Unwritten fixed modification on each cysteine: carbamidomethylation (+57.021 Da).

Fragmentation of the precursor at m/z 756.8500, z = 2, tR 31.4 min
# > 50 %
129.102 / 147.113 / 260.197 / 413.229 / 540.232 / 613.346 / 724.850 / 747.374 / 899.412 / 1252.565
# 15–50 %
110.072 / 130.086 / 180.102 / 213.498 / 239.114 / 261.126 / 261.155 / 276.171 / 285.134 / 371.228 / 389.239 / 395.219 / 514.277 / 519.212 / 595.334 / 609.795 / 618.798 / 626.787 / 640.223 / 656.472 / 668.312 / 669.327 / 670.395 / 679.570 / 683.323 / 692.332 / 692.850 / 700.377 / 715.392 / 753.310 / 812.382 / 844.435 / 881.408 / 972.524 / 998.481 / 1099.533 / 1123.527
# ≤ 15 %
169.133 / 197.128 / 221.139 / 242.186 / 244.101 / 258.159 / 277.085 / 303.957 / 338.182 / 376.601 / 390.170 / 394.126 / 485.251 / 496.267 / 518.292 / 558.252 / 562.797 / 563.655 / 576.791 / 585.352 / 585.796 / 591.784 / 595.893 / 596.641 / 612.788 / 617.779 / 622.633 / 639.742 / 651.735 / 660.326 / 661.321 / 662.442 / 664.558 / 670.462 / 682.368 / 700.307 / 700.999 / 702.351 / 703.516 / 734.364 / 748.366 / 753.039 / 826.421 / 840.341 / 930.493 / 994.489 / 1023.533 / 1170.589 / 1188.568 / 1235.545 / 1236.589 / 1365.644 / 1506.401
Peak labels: y1 +K (147.113); y2 +N (261.155); y4 +KE (518.292); y6 +SE (734.364); y7 +M[+15.9949] (881.408); y8 +I (994.489); y9 +E (1123.527); y11++ +M[+15.9949]E (700.307); b2 +LM[+15.9949] (261.126); b3 +E (390.170); b4 +E (519.212); y1-H2O (129.102); y1-NH3 (130.086); y8-CH4SO (930.493); y10-CH4SO (1188.568); y10-NH3 (1235.545); y11-CH4SO++ (668.312); b2-CH4SO (197.128); parent-CH4SO++ (724.850)
Top hit: LM[+15.9949]EEIM[+15.9949]SEKENK
Estimated confidence: 0.99
Other possibilities: nothing close
Formula: C61H105N15O25S2
Theoretical neutral mass: 1511.6847 Da
Precursor mass error: +0.5 ppm
Explained intensity: 27%
Bond coverage: 9 of 11
Source protein: Probable ATP-dependent RNA helicase DDX5 (Ddx5, Q61656)
Location: 332-343
Protein's organism: Mus musculus
Order taken from the database: S7-E8, K9-E10

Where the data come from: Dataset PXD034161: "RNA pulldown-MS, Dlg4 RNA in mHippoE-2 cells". Species of origin: Mus musculus. The study seeks RNA-binding proteins that prefer m6A-modified RNA, using a biotinylated RNA bait from a known m6A site in the Dlg4 (PSD-95) mRNA 3'-UTR. Lysates of a mouse hippocampal cell line were pulled down with m6A-RNA, unmodified A-RNA or no RNA, and the eluates were compared by proteomics. Recorded for this sample: strain: mHippoE-2; material: hippocampal cell line lysate; extract: RNA pulldown, streptavidin-agarose, biotin elution. Proteins were subjected to digestion with trypsin. Acquisition instrument: Q Exactive HF.